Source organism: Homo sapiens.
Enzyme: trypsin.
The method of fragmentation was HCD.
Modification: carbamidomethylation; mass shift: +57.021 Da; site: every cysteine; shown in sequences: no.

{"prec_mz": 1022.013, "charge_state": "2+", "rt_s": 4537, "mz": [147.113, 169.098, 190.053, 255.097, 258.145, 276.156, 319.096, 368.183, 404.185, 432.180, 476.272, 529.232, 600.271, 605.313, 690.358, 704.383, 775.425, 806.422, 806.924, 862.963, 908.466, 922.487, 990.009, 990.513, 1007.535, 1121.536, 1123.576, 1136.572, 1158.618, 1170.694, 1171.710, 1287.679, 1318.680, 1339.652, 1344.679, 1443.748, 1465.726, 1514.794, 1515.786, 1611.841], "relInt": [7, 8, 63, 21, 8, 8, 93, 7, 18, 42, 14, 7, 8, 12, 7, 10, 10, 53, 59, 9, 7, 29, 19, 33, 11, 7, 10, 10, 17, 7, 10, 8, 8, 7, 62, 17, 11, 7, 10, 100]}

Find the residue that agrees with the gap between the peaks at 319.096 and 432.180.
The spacing comes out at 113.084. That corresponds to leucine or isoleucine (L/I), residue mass 113.084.

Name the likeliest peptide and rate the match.
#1 [Acetyl]-M[Oxidation]ELPAVGEHVFAVESIEK	0.99

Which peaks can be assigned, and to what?
mz,ion
147.11,y1
169.10,int PA
190.05,b1
255.10,b2-CH4SO
258.15,y2-H2O
276.16,y2
319.10,b2
368.18,b3-CH4SO
404.19,a3
432.18,b3
476.27,y4
529.23,b4
600.27,b5
605.31,y5
704.38,y6
775.43,y7
806.42,y15 2+
806.92,y15 2+ M+1
862.96,y16 2+
922.49,y8
990.01,precursor-CH4SO 2+
990.51,precursor-CH4SO 2+ M+1
1121.54,b10
1158.62,y10
1344.68,y12
1443.75,y13
1514.79,y14
1515.79,y14 M+1
1611.84,y15

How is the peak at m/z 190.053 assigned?
m/z 190.053 is due to b1, that is, the first residue (M), charge 1+.

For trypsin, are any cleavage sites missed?
Zero.